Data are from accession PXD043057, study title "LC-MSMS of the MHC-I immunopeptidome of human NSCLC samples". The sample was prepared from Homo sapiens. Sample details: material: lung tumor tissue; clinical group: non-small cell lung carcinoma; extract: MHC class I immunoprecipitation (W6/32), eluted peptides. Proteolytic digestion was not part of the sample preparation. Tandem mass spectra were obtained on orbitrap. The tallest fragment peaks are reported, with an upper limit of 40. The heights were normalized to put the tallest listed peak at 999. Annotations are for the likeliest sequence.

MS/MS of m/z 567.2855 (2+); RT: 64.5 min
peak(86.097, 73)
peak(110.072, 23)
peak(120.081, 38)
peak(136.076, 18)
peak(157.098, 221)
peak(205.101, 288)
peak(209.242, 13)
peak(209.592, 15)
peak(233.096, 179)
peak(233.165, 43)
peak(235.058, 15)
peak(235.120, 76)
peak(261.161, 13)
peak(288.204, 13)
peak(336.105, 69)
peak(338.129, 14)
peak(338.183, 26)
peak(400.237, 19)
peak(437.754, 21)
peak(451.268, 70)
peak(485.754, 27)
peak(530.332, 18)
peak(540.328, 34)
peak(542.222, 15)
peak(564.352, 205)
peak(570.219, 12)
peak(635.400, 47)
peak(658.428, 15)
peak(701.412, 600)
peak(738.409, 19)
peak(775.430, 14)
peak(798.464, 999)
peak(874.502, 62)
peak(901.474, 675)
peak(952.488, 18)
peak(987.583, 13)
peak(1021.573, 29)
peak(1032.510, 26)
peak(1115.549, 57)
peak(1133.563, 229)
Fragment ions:
- y2 +RY, 338.183
- y3 +L, 451.268
- y4 +I, 564.352
- y5 +H, 701.412
- y6 +P, 798.464
- y7 +C, 901.474
- y8 +M, 1032.510
- b2 +TM, 233.096
- b3 +C, 336.105
- b5 +PH, 570.219
- b8 +ILR, 952.488
- a2, 205.101
- a5, 542.222
- precursor, 1133.563
- MC internal, 235.058
- PH internal, 235.120
- CPH internal, 338.129
- Imm-L/I, 86.097
- Imm-H, 110.072
- Imm-Y, 136.076
Interpretation: TMCPHILRY (0.99)
PTMs: none
Elemental formula: C50H80N14O12S2
Matched intensity: 83%
Bond coverage: 8 of 8
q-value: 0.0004
Species: Homo sapiens
Order not shown by the fragments: none